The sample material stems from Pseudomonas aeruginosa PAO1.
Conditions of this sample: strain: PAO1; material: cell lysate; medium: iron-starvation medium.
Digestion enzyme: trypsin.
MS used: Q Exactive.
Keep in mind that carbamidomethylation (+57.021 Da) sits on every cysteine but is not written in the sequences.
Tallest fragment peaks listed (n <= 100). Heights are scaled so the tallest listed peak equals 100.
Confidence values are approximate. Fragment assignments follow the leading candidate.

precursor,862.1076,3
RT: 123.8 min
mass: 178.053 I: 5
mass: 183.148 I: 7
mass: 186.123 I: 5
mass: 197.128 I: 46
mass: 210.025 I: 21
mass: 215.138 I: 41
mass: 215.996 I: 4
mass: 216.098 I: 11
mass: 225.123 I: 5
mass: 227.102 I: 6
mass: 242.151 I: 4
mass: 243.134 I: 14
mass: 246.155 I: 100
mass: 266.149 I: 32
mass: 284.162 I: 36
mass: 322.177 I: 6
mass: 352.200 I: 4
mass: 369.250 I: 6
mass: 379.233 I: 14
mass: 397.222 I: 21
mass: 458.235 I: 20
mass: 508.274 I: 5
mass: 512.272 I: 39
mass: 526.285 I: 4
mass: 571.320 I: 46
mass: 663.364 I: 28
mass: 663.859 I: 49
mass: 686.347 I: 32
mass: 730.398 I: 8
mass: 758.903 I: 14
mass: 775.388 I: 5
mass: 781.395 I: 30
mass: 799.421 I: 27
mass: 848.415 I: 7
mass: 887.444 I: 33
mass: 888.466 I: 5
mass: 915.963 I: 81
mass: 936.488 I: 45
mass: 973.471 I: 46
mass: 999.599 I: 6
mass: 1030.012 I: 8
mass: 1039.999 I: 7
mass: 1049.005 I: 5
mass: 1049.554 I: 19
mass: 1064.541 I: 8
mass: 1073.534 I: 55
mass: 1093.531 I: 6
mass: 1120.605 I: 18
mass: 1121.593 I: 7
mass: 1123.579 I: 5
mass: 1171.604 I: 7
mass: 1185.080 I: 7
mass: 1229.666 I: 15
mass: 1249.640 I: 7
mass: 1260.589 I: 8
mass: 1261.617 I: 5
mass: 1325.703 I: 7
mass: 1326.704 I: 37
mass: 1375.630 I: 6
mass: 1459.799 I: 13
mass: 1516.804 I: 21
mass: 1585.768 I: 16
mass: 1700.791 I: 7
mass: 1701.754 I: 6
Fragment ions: 246.155 [y2+], 915.963 [y17++], 1073.534 [y20++], 197.128 [int PV], 571.320 [y5+], 973.471 [y18++], 936.488 [y8+], 215.138 [a2+], 512.272 [int PVSID], 284.162 [int PVS], 887.444 [y16++], 686.347 [y6+], 266.149 [int PVS-H2O], 781.395 [y22+++], 799.421 [y7+], 1516.804 [y14+], 458.235 [y4+], 1049.554 [y9+], 1120.605 [y10+], 758.903 [y14++], 243.134 [b2+], 1459.799 [y13+], 730.398 [y13++], 1064.541 [y20-H2O++], 1030.012 [y19++], 1171.604 [y22++], 1249.640 [y11+], 322.177 [b3-H2O+], 508.274 [b5-H2O+], 225.123 [b2-H2O+], 526.285 [b5+]
Likeliest peptide: EIPVSIDGPCGPLEALHLDLPDAR
Confidence: very high, 99%
Competing matches: nothing close
Calculated monoisotopic mass: 2583.3003 Da | Error: +0.3 ppm | Share of listed intensity explained: 71% | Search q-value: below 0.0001 | Protein: Thioesterase domain-containing protein (PA4440, Q9HVX5) | Position in protein: 5-28 | Precursor neutral mass: 2583.301 Da | Order taken from the database: E1-I2, P3-V4, P9-C10, P12-L13, P21-D22, A23-R24